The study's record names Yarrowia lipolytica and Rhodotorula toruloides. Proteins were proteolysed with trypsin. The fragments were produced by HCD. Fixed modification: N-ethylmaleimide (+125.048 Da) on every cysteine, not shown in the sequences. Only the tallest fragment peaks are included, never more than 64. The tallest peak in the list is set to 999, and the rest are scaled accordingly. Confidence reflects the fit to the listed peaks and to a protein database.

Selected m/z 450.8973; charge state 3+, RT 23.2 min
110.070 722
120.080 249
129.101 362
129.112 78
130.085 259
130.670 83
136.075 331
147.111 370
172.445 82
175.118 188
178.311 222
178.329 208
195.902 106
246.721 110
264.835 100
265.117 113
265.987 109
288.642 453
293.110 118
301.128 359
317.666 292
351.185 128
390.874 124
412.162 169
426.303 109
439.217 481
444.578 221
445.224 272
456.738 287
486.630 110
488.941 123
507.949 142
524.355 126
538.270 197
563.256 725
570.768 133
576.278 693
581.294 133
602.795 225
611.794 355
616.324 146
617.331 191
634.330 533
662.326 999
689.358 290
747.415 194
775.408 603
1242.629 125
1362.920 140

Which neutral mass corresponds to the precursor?
1349.670 Da, i.e. (m/z − 1.00728) × 3.

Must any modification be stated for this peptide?
No, nothing to report.

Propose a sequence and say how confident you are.
YRENVIHYEK
Certainty: 0.99

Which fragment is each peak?
Imm-H 110.070
y1-H2O+ 129.101
Imm-R 129.112
y1-NH3+ 130.085
Imm-Y 136.075
y1+ 147.111
int YE-CO 265.117
y4++ 288.642
int YE 293.110
int HY 301.128
y3+ 439.217
p-NH3+++ 445.224
b7++ 456.738
b8++ 538.270
b4+ 563.256
y4+ 576.278
b9++ 602.795
a5+ 634.330
b5+ 662.326
y5+ 689.358
a6+ 747.415
b6+ 775.408